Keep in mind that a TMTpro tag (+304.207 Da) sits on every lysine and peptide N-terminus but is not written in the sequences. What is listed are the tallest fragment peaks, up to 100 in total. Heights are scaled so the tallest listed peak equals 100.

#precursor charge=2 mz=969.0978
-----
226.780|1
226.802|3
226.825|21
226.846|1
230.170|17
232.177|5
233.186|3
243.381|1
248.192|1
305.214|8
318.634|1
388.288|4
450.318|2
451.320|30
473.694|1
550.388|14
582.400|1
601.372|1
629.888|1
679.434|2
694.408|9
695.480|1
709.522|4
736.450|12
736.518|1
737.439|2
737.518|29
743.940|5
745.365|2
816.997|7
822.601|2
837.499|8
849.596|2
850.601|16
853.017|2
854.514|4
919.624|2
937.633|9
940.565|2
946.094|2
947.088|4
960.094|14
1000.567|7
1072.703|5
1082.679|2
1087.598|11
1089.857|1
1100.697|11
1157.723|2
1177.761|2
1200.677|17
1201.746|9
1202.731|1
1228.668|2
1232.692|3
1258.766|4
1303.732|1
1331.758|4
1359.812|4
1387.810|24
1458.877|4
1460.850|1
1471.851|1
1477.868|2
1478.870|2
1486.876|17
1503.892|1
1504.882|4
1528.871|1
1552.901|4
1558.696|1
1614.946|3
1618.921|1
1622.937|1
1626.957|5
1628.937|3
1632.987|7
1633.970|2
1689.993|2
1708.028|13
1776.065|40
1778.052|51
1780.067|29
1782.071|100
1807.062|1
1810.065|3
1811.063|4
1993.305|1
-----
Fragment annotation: 451.320 is y(1) | 737.518 is b(1) | 1387.810 is b(7) | 1200.677 is y(8) | 1486.876 is b(8) | 850.601 is b(2) | 960.094 is precursor-H2O 2+ | 550.388 is y(2) | 736.450 is y(4) | 1087.598 is y(7) | 1100.697 is b(4) | 1201.746 is b(5) | 937.633 is b(3) | 694.408 is b(7) 2+ | 305.214 is whole tag | 837.499 is y(5) | 1000.567 is y(6) | 743.940 is b(8) 2+ | 1072.703 is a(4) | 709.522 is a(1) | 1258.766 is b(6) | 1458.877 is a(8) | 1359.812 is a(7) | 679.434 is y(3) | 919.624 is b(3)-H2O | 1082.679 is b(4)-H2O | 822.601 is a(2) | 601.372 is b(5) 2+ | 629.888 is b(6) 2+
Suggested sequence: KLSYTGEVK (99%)
Monoisotopic mass: 1936.1815 Da | Precursor error: -0.2 ppm | Intensity explained: 42% | Neutral mass: 1936.181 Da | Order not fixed by the main ion series: none

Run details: The protease here was trypsin. Analysis was carried out on Orbitrap Fusion Lumos.